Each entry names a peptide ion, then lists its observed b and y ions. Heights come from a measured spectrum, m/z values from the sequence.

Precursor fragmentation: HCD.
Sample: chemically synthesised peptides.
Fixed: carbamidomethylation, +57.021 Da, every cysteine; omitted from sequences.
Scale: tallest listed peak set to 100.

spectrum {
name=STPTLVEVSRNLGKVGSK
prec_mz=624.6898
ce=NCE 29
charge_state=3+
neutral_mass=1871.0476
# m/z;height;label
147.113;3;y1
189.087;28;b2
291.166;5;y3
390.235;3;y4
523.309;3;y10^2+
572.844;8;y11^2+
575.351;3;y6
637.365;20;y12^2+
686.899;33;y13^2+
743.441;38;y14^2+
793.965;33;y15^2+
842.491;100;y16^2+
}

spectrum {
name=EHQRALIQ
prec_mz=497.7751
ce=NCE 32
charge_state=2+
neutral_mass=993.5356
# m/z;height;label
147.076;100;y1
260.160;33;y2
267.109;33;b2
311.656;24;b5^2+
368.198;46;b6^2+
395.167;7;b3
424.741;11;b7^2+
433.254;33;y7^2+
551.268;9;b4
600.383;20;y5
622.306;21;b5
728.441;78;y6
735.390;66;b6
848.474;41;b7
865.500;3;y7
}

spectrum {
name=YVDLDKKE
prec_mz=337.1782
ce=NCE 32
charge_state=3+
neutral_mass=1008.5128
# m/z;height;label
148.060;33;y1
263.139;13;b2
276.155;100;y2
316.684;40;y5^2+
374.198;33;y6^2+
378.166;13;b3
404.250;87;y3
423.732;13;y7^2+
519.277;87;y4
632.361;53;y5
747.388;87;y6
}

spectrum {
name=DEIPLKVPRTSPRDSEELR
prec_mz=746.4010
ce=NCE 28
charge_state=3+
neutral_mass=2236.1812
# m/z;height;label
245.077;67;b2
288.203;100;y2
940.521;67;y16^2+
975.500;100;b17^2+
}

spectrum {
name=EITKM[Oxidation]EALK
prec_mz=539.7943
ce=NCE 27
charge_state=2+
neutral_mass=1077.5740
# m/z;height;label
147.113;65;y1
243.134;31;b2
260.197;20;y2
331.234;17;y3
344.182;4;b3
368.207;5;y6^2+
410.199;4;b7^2+
418.731;82;y7^2+
460.277;8;y4
475.273;29;y8^2+
607.312;28;y5
735.407;24;y6
748.355;9;b6
819.392;14;b7
836.455;100;y7
932.476;21;b8
}

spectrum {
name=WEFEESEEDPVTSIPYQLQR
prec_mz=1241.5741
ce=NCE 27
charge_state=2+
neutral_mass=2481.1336
# m/z;height;label
175.119;4;y1
303.178;5;y2
316.129;6;b2
416.262;5;y3
463.198;3;b3
544.320;4;y4
592.240;4;b4
707.383;2;y5
721.283;4;b5
804.436;100;y6
808.315;2;b6
917.520;10;y7
937.357;4;b7
1004.552;12;y8
1066.400;5;b8
1105.600;18;y9
1181.427;17;b9
1204.668;2;y10
1301.721;39;y11
1377.548;5;b11
1416.748;12;y12
1478.596;3;b12
1545.791;7;y13
1674.833;3;y14
1678.712;4;b14
1761.865;5;y15
1890.908;2;y16
}

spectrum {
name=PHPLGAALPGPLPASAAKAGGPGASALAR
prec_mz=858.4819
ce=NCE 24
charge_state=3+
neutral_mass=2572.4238
# m/z;height;label
175.119;2;y1
235.119;52;b2
445.256;4;b4
502.277;2;b5
528.301;2;y12^2+
573.314;3;b6
644.352;4;b7
645.368;3;y7
724.406;1;b16^2+
726.900;3;y17^2+
742.421;3;y8
757.436;17;b8
799.442;2;y9
823.972;2;b18^2+
831.968;1;y19^2+
856.464;8;y10
859.491;100;b19^2+
860.479;4;y20^2+
888.002;1;b20^2+
909.005;32;y21^2+
927.501;9;y11
965.547;4;y22^2+
1001.066;2;y23^2+
1055.596;3;y12
1065.095;4;y25^2+
1121.647;4;b12
1170.163;18;y27^2+
1452.792;3;y17
1817.003;2;y21
}

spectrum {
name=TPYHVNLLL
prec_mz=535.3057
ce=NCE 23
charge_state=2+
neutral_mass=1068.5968
# m/z;height;label
132.102;24;y1
245.186;22;y2
356.674;8;b6^2+
413.216;64;b7^2+
469.758;32;b8^2+
484.782;2;y8^2+
499.230;2;b4
598.298;3;b5
712.341;12;b6
825.425;100;b7
938.509;32;b8
}

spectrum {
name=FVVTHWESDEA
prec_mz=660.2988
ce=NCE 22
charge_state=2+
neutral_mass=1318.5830
# m/z;height;label
219.098;21;y2
247.144;78;b2
334.124;9;y3
346.213;12;b3
421.157;21;y4
447.260;3;b4
450.224;4;b7^2+
537.230;7;y9^2+
550.199;2;y5
551.254;41;b9^2+
584.319;8;b5
615.775;100;b10^2+
736.278;4;y6
770.398;8;b6
873.337;5;y7
899.441;50;b7
974.385;18;y8
986.473;21;b8
1073.453;67;y9
1101.500;52;b9
1172.522;4;y10
1230.543;12;b10
}

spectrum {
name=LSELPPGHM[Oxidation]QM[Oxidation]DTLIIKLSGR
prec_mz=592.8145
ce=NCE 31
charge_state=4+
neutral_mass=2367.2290
# m/z;height;label
175.119;2;y1
201.123;19;b2
232.140;1;y2
280.679;4;y5^2+
319.172;7;y3
330.166;26;b3
337.221;6;y6^2+
393.763;5;y7^2+
432.257;18;y4
443.250;4;b4
450.305;2;y8^2+
500.829;6;y9^2+
560.352;21;y5
577.968;2;y15^3+
610.318;14;y16^3+
627.286;5;b11^2+
642.669;100;y17^3+
673.436;26;y6
752.389;4;y20^3+
769.407;2;y13^2+
786.520;12;y7
866.448;2;y15^2+
914.974;11;y16^2+
963.500;11;y17^2+
1000.651;2;y9
}

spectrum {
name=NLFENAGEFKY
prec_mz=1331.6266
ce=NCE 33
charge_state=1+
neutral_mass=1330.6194
# m/z;height;label
228.134;78;b2
310.176;70;y2
375.203;100;b3
457.245;51;y3
504.245;42;b4
586.287;12;y4
618.288;18;b5
643.309;67;y5
689.325;52;b6
714.346;54;y6
746.347;13;b7
828.389;48;y7
875.389;18;b8
957.431;27;y8
1022.458;7;b9
1104.500;25;y9
1150.553;4;b10
1217.584;6;y10
}

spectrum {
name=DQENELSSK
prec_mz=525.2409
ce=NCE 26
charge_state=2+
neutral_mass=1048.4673
# m/z;height;label
147.113;8;y1
234.145;13;y2
244.093;57;b2
321.177;32;y3
373.135;12;b3
434.261;15;y4
467.727;13;y8^2+
563.304;12;y5
616.221;2;b5
677.346;38;y6
729.305;2;b6
806.389;100;y7
934.448;2;y8
}